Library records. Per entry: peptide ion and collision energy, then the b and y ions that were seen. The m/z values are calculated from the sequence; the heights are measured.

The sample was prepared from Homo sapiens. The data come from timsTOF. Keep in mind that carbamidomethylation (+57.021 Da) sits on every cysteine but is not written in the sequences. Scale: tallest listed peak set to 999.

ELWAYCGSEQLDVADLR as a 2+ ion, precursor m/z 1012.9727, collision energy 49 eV
- 288.203/539 [y2]
- 429.213/666 [b3]
- 474.267/353 [y4]
- 500.250/715 [b4]
- 663.314/529 [b5]
- 688.362/999 [y6]
- 801.446/88 [y7]
- 929.505/548 [y8]
- 1058.548/206 [y9]
- 1145.580/666 [y10]
- 1202.601/450 [y11]
- 1525.695/235 [y13]

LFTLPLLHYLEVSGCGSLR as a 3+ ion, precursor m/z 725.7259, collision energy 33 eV
- 261.160/299 [b2]
- 362.207/401 [b3]
- 432.257/732 [y4]
- 572.344/724 [b5]
- 592.287/818 [y5]
- 606.363/299 [b10++]
- 649.309/378 [y6]
- 736.341/559 [y7]
- 745.875/841 [y13++]
- 802.417/999 [y14++]
- 835.409/425 [y8]
- 850.943/755 [y15++]
- 907.485/535 [y16++]
- 958.009/519 [y17++]
- 964.452/653 [y9]
- 1031.543/598 [y18++]
- 1077.536/165 [y10]

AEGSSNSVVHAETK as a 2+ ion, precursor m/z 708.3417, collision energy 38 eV
- 248.160/860 [y2]
- 345.140/253 [b4]
- 377.203/379 [y3]
- 432.173/63 [b5]
- 448.240/563 [y4]
- 546.215/341 [b6]
- 585.299/721 [y5]
- 633.247/430 [b7]
- 684.367/999 [y6]
- 732.316/563 [b8]
- 783.436/209 [y7]
- 831.384/474 [b9]
- 870.468/512 [y8]
- 968.443/335 [b10]
- 984.511/487 [y9]
- 1039.480/398 [b11]
- 1071.543/519 [y10]
- 1158.575/57 [y11]
- 1168.523/272 [b12]
- 1215.596/215 [y12]

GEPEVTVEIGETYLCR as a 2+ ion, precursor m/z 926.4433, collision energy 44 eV
- 284.124/999 [b3]
- 335.150/328 [y2]
- 413.167/375 [b4]
- 448.234/710 [y3]
- 512.235/671 [b5]
- 611.297/148 [y4]
- 613.283/156 [b6]
- 712.345/421 [y5]
- 712.351/476 [b7]
- 841.387/70 [y6]
- 841.394/773 [b8]
- 898.409/453 [y7]
- 1011.493/531 [y8]
- 1011.499/351 [b10]
- 1140.535/242 [y9]
- 1140.542/976 [b11]
- 1239.604/70 [y10]
- 1340.651/297 [y11]

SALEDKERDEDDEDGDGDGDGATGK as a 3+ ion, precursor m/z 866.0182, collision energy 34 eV
- 272.160/579 [b3]
- 401.203/697 [b4]
- 522.751/739 [b9++]
- 587.273/529 [b10++]
- 605.289/428 [y7]
- 644.786/638 [b11++]
- 702.300/512 [b12++]
- 766.821/999 [b13++]
- 777.337/965 [y9]
- 824.334/554 [b14++]
- 852.845/907 [b15++]
- 910.359/756 [b16++]
- 912.344/705 [y18++]
- 938.869/588 [b17++]
- 949.386/294 [y11]
- 1064.413/101 [y12]
- 1082.407/638 [b20++]
- 1098.426/571 [y21++]
- 1308.482/395 [y14]

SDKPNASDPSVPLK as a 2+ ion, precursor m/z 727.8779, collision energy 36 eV
- 331.161/672 [b3]
- 357.250/749 [y3]
- 428.214/560 [b4]
- 542.257/362 [b5]
- 613.294/474 [b6]
- 640.403/947 [y6]
- 755.430/999 [y7]
- 815.353/422 [b8]
- 842.462/534 [y8]
- 913.499/586 [y9]
- 1027.542/224 [y10]
- 1098.506/482 [b11]
- 1124.595/474 [y11]

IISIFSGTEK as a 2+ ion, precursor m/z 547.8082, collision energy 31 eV
- 227.175/34 [b2]
- 314.207/209 [b3]
- 434.225/550 [y4]
- 521.257/270 [y5]
- 668.325/422 [y6]
- 718.413/196 [b7]
- 781.409/230 [y7]
- 868.441/999 [y8]
- 948.504/155 [b9]
- 981.525/162 [y9]

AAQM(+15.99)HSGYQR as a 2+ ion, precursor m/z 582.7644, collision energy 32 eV
- 271.140/999 [b3]
- 466.241/500 [y3]
- 523.262/695 [y4]
- 610.294/987 [y5]
- 747.353/110 [y6]

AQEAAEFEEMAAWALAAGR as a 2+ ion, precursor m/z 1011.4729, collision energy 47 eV
- 303.178/616 [y3]
- 471.220/504 [b5]
- 558.336/560 [y6]
- 600.262/803 [b6]
- 747.331/84 [b7]
- 815.452/663 [y8]
- 876.373/999 [b8]
- 1005.416/103 [b9]
- 1146.572/392 [y11]
- 1207.494/261 [b11]
- 1275.615/476 [y12]
- 1422.683/532 [y13]